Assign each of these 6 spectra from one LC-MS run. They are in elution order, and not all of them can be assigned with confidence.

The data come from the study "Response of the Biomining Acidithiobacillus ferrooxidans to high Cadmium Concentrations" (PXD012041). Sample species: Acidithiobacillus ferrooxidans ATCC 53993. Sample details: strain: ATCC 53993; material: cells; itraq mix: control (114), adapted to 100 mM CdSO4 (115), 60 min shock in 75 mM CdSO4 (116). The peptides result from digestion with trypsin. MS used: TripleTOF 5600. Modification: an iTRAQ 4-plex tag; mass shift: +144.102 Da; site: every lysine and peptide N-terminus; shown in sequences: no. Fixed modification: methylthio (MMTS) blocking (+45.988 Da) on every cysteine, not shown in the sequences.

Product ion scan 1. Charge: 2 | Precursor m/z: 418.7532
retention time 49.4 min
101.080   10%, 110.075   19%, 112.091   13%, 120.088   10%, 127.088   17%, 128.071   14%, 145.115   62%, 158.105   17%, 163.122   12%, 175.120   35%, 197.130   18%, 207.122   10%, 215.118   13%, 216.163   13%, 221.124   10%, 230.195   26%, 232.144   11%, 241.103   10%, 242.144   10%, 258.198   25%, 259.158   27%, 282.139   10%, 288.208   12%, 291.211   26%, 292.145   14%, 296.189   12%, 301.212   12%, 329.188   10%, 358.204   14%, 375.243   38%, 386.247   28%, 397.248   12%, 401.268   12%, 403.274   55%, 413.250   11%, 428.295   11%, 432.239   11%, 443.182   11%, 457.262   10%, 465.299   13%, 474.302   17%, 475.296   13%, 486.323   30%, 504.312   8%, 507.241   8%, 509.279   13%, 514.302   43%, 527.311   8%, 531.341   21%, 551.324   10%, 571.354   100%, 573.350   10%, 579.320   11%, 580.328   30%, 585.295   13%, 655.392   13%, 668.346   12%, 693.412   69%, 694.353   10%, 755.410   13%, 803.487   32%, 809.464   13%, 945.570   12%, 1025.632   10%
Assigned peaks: none made
Possible sequences: no confident match
Measured neutral mass: 835.492 Da

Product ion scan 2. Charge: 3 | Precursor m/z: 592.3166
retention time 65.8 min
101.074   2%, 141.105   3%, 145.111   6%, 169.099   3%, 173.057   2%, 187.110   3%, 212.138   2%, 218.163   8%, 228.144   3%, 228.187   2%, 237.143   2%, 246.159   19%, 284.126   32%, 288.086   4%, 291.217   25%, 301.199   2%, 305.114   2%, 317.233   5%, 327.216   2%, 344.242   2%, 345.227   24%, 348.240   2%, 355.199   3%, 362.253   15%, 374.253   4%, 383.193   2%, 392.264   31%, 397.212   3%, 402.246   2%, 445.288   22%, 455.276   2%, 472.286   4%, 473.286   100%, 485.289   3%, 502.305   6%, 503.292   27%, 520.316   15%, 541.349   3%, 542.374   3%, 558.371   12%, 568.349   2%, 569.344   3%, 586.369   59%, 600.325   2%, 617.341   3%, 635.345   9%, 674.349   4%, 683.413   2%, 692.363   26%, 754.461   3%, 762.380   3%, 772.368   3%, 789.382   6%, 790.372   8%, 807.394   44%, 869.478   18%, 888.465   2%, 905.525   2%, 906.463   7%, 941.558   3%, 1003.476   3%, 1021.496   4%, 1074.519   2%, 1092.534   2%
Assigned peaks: none made
Possible sequences: unknown
Measured neutral mass: 1773.928 Da

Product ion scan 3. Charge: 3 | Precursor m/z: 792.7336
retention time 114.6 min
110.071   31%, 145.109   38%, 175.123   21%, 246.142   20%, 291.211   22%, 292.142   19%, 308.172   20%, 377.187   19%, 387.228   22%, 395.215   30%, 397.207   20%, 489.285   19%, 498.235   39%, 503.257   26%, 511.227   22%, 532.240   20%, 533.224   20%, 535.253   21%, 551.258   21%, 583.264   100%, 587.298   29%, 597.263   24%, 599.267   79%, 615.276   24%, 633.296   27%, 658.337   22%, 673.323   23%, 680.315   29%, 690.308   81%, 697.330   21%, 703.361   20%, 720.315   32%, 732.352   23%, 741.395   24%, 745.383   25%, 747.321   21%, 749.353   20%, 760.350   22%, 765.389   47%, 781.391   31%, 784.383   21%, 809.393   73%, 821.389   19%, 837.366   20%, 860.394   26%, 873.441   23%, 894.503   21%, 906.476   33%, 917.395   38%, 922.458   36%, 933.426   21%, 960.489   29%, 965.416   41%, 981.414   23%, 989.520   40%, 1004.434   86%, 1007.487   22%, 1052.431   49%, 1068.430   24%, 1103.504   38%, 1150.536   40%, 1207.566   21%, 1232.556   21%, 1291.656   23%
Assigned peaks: none made
Possible sequences: unidentified
Measured neutral mass: 2375.179 Da

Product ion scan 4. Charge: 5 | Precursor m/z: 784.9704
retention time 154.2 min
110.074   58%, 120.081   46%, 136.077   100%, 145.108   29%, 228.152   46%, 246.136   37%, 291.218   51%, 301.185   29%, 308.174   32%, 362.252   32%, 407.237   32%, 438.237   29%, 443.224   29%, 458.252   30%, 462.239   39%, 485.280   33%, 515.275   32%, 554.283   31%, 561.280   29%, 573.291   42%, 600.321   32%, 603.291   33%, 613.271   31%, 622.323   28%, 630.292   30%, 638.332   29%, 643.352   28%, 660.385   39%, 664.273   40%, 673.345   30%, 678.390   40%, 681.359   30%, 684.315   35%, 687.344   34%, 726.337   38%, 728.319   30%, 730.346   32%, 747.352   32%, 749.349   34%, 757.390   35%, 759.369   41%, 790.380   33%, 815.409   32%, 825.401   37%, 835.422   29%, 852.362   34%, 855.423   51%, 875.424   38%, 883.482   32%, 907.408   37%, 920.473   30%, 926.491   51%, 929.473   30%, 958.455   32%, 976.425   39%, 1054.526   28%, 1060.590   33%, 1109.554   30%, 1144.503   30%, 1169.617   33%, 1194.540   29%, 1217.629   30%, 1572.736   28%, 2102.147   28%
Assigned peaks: none made
Possible sequences: no peptide assigned
Measured neutral mass: 3919.816 Da

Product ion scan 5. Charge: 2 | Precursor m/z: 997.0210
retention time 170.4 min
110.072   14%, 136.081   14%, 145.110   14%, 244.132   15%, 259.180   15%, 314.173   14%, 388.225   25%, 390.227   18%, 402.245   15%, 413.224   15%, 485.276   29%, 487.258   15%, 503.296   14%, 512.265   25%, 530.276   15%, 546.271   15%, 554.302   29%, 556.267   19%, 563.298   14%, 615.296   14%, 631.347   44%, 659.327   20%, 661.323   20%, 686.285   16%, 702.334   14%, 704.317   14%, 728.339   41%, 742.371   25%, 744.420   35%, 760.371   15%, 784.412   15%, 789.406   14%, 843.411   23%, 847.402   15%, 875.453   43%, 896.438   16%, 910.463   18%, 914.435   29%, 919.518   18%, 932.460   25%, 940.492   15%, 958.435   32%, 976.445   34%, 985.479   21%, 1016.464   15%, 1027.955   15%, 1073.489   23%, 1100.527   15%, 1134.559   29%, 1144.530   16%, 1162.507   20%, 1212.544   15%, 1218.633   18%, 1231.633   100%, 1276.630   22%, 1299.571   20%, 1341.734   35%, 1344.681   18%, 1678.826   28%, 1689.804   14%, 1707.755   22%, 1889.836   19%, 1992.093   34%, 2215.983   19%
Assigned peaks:
  485.28 b4-H2O
  1678.83 y16
  388.23 y4
  402.25 b3
  503.30 b4
  145.11 tag ion
Possible sequences:
1) AVSTCPTTISLLLDAAAR, probability 0.60
Measured neutral mass: 1992.027 Da

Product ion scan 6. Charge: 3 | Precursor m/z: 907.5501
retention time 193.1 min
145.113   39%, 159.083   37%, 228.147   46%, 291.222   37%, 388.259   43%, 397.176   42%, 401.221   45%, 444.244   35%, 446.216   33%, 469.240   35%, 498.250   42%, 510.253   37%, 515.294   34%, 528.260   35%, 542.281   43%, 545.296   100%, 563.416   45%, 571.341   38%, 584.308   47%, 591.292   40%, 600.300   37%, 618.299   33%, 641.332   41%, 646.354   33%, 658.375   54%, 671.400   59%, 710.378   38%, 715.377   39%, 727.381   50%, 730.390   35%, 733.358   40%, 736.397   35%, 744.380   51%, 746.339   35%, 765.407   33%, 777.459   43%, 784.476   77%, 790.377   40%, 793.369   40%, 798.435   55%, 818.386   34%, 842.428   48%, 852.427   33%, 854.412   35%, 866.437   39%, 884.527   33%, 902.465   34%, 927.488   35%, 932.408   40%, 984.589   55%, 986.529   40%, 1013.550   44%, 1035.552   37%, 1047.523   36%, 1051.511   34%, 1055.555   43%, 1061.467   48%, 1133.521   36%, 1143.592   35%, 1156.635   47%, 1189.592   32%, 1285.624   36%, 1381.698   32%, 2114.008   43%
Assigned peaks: none made
Possible sequences: unknown
Measured neutral mass: 2719.628 Da